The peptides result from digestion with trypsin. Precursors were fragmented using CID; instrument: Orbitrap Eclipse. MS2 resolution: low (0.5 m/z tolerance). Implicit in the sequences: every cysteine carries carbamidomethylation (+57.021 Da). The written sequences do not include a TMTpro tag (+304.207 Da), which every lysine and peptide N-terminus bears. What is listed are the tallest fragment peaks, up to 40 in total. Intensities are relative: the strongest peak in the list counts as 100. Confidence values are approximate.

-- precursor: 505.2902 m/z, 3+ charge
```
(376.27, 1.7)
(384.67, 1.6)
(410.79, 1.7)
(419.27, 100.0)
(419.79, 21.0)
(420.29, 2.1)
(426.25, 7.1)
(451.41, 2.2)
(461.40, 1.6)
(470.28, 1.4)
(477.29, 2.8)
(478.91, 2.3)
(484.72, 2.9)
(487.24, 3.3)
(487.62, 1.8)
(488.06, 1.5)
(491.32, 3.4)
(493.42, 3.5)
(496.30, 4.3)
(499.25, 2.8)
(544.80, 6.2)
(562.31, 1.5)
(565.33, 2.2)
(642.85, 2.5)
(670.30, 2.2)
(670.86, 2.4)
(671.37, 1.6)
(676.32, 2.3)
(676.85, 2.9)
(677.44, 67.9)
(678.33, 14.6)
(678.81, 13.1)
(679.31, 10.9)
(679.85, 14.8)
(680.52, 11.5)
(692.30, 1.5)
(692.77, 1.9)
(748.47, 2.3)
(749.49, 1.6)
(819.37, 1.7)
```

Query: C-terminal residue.
Arginine, written R.

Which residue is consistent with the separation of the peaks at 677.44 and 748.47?
Gap of 71.03 observed, consistent with residue mass 71.04 for alanine (A).

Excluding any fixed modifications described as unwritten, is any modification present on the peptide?
No modification to report.

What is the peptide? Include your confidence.
WADAALRPGPR
Match confidence: 99%

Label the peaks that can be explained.
419.27 -> y8^2, 677.44 -> b3, 678.33 -> b3 isotope, 426.25 -> y4, 544.80 -> b7^2, 491.32 -> b1, 748.47 -> b4

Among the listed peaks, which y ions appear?
y4 and y8.

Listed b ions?
b1, b3, b4 and b7.

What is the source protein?
Uncharacterized protein (KY5_1761c, A0A291Q4Z7), residues 81 to 91.

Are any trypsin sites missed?
No, none.